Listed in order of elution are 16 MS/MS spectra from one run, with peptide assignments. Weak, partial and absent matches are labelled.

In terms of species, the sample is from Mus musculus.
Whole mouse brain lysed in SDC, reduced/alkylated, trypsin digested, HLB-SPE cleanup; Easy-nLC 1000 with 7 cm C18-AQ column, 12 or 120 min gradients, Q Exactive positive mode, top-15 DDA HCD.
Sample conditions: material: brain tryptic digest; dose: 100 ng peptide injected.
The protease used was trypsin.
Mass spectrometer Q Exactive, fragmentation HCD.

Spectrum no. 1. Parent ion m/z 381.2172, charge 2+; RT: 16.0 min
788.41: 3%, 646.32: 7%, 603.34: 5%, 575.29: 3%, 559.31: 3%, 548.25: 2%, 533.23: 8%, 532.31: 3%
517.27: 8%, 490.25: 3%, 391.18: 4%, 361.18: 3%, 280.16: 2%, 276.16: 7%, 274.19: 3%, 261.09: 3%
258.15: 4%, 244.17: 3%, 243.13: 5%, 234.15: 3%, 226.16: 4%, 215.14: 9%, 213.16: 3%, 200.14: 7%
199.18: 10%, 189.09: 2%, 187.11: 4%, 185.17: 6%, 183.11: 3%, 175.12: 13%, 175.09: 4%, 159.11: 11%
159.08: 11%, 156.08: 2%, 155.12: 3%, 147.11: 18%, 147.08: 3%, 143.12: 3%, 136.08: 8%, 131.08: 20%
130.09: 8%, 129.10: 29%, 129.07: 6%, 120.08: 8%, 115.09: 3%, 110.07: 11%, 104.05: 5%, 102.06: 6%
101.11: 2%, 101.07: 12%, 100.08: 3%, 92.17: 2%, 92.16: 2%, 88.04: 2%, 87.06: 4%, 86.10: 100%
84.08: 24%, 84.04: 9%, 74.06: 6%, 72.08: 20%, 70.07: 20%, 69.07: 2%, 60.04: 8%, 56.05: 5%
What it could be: not identified

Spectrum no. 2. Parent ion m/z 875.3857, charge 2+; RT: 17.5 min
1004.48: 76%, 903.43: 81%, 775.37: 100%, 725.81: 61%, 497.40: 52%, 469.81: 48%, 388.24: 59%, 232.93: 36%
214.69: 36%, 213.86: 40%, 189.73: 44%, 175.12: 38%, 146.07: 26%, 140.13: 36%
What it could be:
1. EPC[Carbamidomethyl]GGTGSTGAGGGTN[Deamidated]GGVR, probability 85%
2. other, probability 15%
Assigned peaks: 175.12: y1; 388.24: y4; 775.37: y9; 903.43: y11; 1004.48: y12

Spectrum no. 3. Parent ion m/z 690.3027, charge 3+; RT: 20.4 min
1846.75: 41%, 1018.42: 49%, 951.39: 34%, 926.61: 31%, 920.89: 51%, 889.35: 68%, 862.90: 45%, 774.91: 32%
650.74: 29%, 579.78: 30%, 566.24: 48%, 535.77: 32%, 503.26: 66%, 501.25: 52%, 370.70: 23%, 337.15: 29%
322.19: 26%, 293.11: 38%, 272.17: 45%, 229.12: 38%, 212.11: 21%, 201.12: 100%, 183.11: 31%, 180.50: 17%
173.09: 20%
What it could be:
1. DIDLFGSDEEEEDKEAAR at M+1, probability 55%
2. other, probability 45%
Assigned peaks: 862.90: y15(2+); 229.12: b2; 201.12: a2

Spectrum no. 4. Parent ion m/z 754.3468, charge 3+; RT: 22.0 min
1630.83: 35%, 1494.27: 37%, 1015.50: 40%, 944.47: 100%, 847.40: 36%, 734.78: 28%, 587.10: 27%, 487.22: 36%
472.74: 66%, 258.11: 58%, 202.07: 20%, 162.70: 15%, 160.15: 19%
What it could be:
1. AGEASAESTGAADGAAPE[Carbamidomethyl]EGEAKK, probability 10%
2. AGEASAESTGAADGAAPEE[Carbamidomethyl]GEAKK, probability 10%
3. AGEASAESTGAADGAAPEEGE[Carbamidomethyl]AKK, probability 10%
4. AGEASAESTGAADGAAPEEGEAK[Carbamidomethyl]K, probability 10%
5. other, probability 60%
The site of the modification is ambiguous.
Assigned peaks for the first candidate: 847.40: y7; 944.47: y8; 472.74: y8(2+); 1015.50: y9; 258.11: b3; 487.22: b6

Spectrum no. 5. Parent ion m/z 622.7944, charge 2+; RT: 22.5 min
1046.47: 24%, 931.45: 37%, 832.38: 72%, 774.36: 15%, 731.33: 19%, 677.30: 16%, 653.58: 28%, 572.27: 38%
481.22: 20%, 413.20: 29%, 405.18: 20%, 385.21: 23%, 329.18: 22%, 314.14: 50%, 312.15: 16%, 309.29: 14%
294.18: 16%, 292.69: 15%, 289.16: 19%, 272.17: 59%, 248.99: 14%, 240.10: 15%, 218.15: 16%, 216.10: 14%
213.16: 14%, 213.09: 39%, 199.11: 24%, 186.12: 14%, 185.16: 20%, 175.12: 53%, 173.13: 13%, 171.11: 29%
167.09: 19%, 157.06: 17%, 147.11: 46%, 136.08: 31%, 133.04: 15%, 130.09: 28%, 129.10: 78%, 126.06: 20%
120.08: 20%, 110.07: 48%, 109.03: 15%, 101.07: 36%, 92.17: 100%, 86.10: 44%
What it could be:
1. TPDVTQN[Deamidated]SEPR, probability 50%
2. TPDVTQ[Deamidated]NSEPR, probability 45%
The site of the modification is ambiguous.
Assigned peaks for the first candidate: 175.12: y1; 272.17: y2; 731.33: y6; 832.38: y7; 931.45: y8; 1046.47: y9; 572.27: y10(2+); 199.11: b2; 314.14: b3; 413.20: b4; 171.11: a2; 385.21: a4; 312.15: int(PDV); 329.18: int(VTQ); 101.07: immonium Q

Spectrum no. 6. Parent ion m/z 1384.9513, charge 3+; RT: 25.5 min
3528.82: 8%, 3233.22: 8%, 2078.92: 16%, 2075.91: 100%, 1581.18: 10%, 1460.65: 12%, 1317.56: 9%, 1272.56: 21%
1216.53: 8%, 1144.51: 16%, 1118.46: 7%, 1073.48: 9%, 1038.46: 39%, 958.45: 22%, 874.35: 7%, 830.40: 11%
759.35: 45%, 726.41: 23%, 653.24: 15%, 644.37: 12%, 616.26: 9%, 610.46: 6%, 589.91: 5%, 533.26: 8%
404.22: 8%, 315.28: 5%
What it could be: unidentified

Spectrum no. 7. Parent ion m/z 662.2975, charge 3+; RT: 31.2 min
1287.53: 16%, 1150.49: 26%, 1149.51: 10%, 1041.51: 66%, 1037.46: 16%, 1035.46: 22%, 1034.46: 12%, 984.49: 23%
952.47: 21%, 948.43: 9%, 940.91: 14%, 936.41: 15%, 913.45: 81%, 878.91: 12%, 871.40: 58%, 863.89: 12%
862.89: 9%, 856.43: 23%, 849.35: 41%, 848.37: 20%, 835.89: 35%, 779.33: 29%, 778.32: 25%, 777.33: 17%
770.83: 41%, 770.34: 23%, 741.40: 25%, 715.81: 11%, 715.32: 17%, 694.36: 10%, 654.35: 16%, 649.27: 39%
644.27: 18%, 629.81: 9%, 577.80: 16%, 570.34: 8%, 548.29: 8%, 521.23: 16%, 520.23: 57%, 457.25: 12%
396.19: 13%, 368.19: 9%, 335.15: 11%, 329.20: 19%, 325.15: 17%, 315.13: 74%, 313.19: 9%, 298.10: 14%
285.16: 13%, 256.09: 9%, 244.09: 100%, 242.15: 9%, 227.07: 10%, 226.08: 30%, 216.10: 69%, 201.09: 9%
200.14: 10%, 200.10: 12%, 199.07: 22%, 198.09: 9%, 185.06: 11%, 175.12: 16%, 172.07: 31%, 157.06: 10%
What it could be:
1. NEAIQAAHDSVAQ[Deamidated]EGQC[Carbamidomethyl]R, probability 98%
Assigned peaks: 175.12: y1; 335.15: y2; 520.23: y4; 649.27: y5; 778.32: y6; 849.35: y7; 948.43: y8; 1035.46: y9; 1150.49: y10; 1287.53: y11; 644.27: y11(2+); 715.32: y13(2+); 779.33: y14(2+); 835.89: y15(2+); 871.40: y16(2+); 244.09: b2; 315.13: b3; 1037.46: b10; 770.34: y14-18(2+); 770.83: y14-17(2+); 862.89: y16-17(2+); 226.08: b2-18; 227.07: b2-17; 298.10: b3-17; 216.10: a2; 200.10: int(QA); 201.09: int(EA); 242.15: int(IQ); 313.19: int(AIQ)

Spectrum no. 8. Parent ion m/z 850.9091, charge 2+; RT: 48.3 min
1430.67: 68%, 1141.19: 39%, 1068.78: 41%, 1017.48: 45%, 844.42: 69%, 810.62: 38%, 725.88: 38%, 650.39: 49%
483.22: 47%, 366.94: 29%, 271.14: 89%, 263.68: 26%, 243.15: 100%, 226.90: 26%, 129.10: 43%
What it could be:
1. KN[Deamidated]RQFIADNFC[Carbamidomethyl]MR, probability 20%
2. KNRQFIADNFC[Carbamidomethyl]MR at M+1, probability 5%
3. KNRQFIADN[Deamidated]FC[Carbamidomethyl]MR, probability 5%
4. KNRQ[Deamidated]FIADNFC[Carbamidomethyl]MR, probability 5%
5. other, probability 65%
A deamidated peptide is hard to tell from a heavier isotope of the unmodified one.
Assigned peaks for the first candidate: nothing assigned

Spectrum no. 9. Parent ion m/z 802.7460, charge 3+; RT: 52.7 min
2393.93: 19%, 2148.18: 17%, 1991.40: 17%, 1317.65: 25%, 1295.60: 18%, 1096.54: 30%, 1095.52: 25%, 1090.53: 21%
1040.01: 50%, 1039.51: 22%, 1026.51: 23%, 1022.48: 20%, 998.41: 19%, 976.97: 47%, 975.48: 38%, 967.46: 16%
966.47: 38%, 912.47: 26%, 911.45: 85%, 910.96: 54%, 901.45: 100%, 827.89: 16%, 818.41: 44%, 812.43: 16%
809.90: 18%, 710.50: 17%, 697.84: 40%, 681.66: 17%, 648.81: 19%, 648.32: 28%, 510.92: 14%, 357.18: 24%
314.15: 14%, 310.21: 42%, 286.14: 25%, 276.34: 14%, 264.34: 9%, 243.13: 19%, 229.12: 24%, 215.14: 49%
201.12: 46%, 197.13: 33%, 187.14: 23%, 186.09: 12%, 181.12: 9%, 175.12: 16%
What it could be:
1. LTLEQ[Deamidated]GQQLVAEGHPGANQASTR, probability 45%
2. LTLEQGQ[Deamidated]QLVAEGHPGANQASTR, probability 35%
3. other, probability 20%
The site of the modification is ambiguous.
Assigned peaks for the first candidate: 175.12: y1; 901.45: y9; 1095.52: y11; 1295.60: y13; 648.32: y13(2+); 697.84: y14(2+); 818.41: y16(2+); 910.96: y18(2+); 975.48: y19(2+); 1040.01: y20(2+); 1096.54: y21(2+); 215.14: b2; 809.90: y16-17(2+); 966.47: y19-18(2+); 197.13: b2-18; 310.21: b3-18; 187.14: a2; 186.09: int(GQ); 243.13: int(LE); 314.15: int(GQQ); 357.18: int(VAEG)

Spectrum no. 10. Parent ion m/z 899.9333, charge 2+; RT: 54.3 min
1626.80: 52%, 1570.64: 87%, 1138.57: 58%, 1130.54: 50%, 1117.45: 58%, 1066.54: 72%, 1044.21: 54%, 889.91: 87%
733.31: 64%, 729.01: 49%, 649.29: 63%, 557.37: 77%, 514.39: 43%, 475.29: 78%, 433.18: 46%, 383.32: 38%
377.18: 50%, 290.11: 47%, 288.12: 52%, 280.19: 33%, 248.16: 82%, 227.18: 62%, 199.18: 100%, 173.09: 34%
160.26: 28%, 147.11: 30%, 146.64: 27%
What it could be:
1. TAN[Deamidated]C[Carbamidomethyl]TLANTNYVNITK, probability 65%
2. TANC[Carbamidomethyl]TLANTN[Deamidated]YVNITK, probability 5%
3. TANC[Carbamidomethyl]TLAN[Deamidated]TNYVNITK, probability 5%
4. other, probability 25%
The site of the modification is ambiguous.
Assigned peaks for the first candidate: 147.11: y1; 248.16: y2; 475.29: y4; 1066.54: y9; 1626.80: y14; 173.09: b2; 288.12: b3; 733.31: b7; 377.18: int(NYV)

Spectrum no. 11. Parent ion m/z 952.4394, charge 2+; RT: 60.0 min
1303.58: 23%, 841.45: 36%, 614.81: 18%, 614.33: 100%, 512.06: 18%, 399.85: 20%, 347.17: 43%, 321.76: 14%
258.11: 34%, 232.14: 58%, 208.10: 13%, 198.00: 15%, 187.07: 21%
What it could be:
1. GEAIETDDTMGGIPAVN[Deamidated]GR, probability 90%
Assigned peaks: 232.14: y2; 347.17: y3; 614.33: y6; 841.45: y9; 187.07: b2; 258.11: b3

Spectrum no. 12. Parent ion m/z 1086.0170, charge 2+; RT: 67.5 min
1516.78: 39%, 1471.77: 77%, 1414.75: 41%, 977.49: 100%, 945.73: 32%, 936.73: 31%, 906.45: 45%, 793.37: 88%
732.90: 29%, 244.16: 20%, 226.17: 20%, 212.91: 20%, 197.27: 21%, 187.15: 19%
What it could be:
1. SFC[Carbamidomethyl]SM[Oxidation]AGPNLIAIGSSESAQK, probability 90%
Assigned peaks: 793.37: y8; 906.45: y9; 977.49: y10; 1414.75: y14; 1471.77: y15

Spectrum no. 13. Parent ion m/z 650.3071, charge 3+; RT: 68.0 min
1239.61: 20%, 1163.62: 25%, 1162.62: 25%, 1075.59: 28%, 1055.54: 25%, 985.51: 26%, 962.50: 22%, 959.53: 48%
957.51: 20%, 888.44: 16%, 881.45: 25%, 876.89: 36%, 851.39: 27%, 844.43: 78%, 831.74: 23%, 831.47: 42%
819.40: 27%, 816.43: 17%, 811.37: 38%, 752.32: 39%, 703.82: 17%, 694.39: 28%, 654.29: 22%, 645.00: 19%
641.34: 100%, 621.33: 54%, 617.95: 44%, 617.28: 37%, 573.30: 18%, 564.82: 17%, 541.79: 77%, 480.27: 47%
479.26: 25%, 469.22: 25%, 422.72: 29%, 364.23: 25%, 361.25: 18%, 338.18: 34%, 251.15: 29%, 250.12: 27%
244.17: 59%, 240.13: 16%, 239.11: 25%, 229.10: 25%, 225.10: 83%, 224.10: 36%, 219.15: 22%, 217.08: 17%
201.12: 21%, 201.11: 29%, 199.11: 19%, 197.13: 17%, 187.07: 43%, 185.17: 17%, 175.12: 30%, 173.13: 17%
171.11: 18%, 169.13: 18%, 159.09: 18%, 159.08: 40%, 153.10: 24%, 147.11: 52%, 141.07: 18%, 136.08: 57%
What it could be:
1. VPMNTVDFGHVTEEW[Dioxidation]R, probability 35%
2. other, probability 65%
Assigned peaks: 175.12: y1; 752.32: y5; 851.39: y6; 654.29: y10(2+); 703.82: y11(2+); 811.37: y13(2+); 876.89: y14(2+); 617.28: y15(3+); 197.13: b2; 169.13: a2; 159.09: immonium W

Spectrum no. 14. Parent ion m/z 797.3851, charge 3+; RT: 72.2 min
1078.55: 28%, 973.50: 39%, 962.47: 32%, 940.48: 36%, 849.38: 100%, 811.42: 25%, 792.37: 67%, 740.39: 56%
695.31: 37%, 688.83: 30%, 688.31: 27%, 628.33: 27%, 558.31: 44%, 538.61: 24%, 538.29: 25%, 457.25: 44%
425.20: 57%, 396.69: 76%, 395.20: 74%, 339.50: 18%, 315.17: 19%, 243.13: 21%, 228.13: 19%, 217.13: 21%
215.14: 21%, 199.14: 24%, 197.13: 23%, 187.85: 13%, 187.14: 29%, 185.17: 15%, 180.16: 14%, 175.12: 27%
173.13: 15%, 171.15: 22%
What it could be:
1. FPPGLEVAEQSSGELGPGNEPAAH, probability 90%
Assigned peaks: 395.20: y4; 695.31: y7; 792.37: y8; 396.69: y8(2+); 849.38: y9; 425.20: y9(2+); 962.47: y10; 740.39: b7; 811.42: b8; 940.48: b9; 217.13: a2; 215.14: int(LE-28); 243.13: int(LE)

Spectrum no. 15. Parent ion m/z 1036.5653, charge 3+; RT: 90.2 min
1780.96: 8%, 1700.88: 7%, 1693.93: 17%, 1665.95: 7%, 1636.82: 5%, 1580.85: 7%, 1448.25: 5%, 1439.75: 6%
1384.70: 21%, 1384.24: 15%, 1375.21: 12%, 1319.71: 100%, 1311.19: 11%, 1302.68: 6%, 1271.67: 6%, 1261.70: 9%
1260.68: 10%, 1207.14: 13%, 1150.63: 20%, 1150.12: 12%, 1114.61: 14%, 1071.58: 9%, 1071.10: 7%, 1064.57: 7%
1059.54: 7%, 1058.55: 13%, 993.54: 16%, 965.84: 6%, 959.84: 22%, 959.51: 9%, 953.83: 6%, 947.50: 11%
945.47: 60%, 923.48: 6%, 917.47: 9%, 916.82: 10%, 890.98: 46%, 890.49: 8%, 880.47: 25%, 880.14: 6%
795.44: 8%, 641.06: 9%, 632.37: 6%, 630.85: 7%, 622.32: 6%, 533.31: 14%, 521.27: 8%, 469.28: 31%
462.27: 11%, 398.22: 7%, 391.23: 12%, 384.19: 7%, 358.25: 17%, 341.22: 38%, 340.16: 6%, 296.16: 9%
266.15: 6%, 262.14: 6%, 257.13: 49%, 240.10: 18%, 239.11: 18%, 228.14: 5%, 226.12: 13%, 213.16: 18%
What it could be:
1. LVQQPQNASTFINRPALGILPPENFVDK at M+1, probability 65%
2. LVQQPQ[Deamidated]NASTFINRPALGILPPENFVDK, probability 15%
3. other, probability 20%
A deamidated peptide is hard to tell from a heavier isotope of the unmodified one.
Assigned peaks for the first candidate: 262.14: y2; 622.32: y5; 945.47: y8; 1058.55: y9; 1665.95: y15; 890.49: y16(2+); 1071.10: y19(2+); 1114.61: y20(2+); 1150.12: y21(2+); 1207.14: y22(2+); 1319.71: y24(2+); 213.16: b2; 341.22: b3; 469.28: b4; 521.27: y9-17(2+); 1311.19: y24-17(2+); 1375.21: y25-17(2+); 1580.85: b14-17; 959.51: b18-18(2+); 226.12: int(QP); 228.14: int(VQ); 257.13: int(QQ); 340.16: int(PQN); 890.98: y16(2+) isotope; 1150.63: y21(2+) isotope

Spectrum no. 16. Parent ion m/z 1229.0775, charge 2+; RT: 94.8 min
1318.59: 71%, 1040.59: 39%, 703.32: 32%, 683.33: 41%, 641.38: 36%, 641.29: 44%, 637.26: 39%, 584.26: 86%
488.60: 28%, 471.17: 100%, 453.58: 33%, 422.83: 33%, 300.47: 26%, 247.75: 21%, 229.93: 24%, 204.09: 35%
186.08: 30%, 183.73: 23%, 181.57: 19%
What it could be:
1. C[Pyro-carbamidomethyl]PVMLVVGDNAPAEEGVVEC[Carbamidomethyl]NSK, probability 35%
2. other, probability 65%
Assigned peaks: 637.26: y5; 1318.59: y12; 471.17: b4; 584.26: b5; 683.33: b6